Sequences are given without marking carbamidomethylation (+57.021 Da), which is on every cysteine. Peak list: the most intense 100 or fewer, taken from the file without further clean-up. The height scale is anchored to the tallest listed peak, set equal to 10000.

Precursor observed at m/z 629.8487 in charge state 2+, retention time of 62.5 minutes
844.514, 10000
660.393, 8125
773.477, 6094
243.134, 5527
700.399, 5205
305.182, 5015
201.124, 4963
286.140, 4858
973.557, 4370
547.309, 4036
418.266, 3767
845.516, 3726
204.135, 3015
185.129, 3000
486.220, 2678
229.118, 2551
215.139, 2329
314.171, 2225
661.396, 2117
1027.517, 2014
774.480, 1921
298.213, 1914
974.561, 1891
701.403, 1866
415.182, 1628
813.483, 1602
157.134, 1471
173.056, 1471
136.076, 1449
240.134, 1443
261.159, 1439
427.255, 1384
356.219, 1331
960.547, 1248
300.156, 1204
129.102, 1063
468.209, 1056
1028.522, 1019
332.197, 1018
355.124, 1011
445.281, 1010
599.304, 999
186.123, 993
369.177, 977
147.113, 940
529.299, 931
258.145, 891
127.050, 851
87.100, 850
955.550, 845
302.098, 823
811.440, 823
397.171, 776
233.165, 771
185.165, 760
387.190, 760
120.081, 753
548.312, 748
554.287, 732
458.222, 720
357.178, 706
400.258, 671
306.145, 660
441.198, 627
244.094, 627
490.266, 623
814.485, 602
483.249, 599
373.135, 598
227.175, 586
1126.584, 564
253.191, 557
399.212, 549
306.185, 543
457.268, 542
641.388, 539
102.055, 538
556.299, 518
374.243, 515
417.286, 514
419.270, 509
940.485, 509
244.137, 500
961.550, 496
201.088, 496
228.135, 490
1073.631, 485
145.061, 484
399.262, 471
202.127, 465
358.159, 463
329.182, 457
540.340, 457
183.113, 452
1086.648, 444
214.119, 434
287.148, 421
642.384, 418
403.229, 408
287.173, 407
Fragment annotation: 147.113 = y1 +K; 204.135 = y2 +G; 305.182 = y3 +T; 418.266 = y4 +L; 547.309 = y5 +E; 660.393 = y6 +L; 773.477 = y7 +I; 844.514 = y8 +A; 973.557 = y9 +E; 1086.648 = y10 +L; 173.056 = b2 +GD; 286.140 = b3 +L; 415.182 = b4 +E; 486.220 = b5 +A; 599.304 = b6 +I; 129.102 = y1-18; 186.123 = y2-18; 287.173 = y3-18; 400.258 = y4-18; 529.299 = y5-18; 955.550 = y9-18; 397.171 = b4-18; 468.209 = b5-18; 145.061 = a2; 258.145 = a3; 387.190 = a4; 458.222 = a5; 201.088 = EA internal; 201.124 = DL-28 internal; 215.139 = LT internal; 227.175 = IL internal; 229.118 = DL internal; 243.134 = LE internal; 314.171 = LEA internal; 356.219 = ILE internal; 358.159 = DLE internal; 427.255 = LEAI internal; 457.268 = LELT internal; 102.055 = Imm-E; 202.127 = DL-28 internal iso1; 244.137 = LE internal iso1; 287.148 = b3 iso1; 306.185 = y3 iso1; 419.270 = y4 iso1; 548.312 = y5 iso1; 661.396 = y6 iso1; 774.480 = y7 iso1; 845.516 = y8 iso1; 974.561 = y9 iso1
Peptide call: GDLEAILELTGK - near certain, 99%
Modified residues: none | Chemical formula: C55H95N13O20 | Monoisotopic mass: 1257.6816 Da | Error: +1.0 ppm | Explained intensity: 68% | Bonds covered: 10 of 11 | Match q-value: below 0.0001 | From protein: Phenylalanine--tRNA ligase beta subunit (pheT, A0A6L9JJ28) | Position in protein: 619-630 | Species: Photorhabdus laumondii | Measured neutral mass: 1257.683 Da | Order taken from the database: G1-D2
Probably mixed in: IALFLPLSGQAK/2 at m/z 629.38, with 185.129 = b2; 298.213 = b3; 403.229 = y4; 445.281 = b4; 490.266 = y5; 700.399 = y7; 813.483 = y8; 960.547 = y9; 1073.631 = y10

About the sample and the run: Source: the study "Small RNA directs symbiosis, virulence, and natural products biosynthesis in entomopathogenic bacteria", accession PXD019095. Organism: Photorhabdus laumondii. Enzyme used for proteolysis: trypsin. What were the spectra measured on? Q Exactive.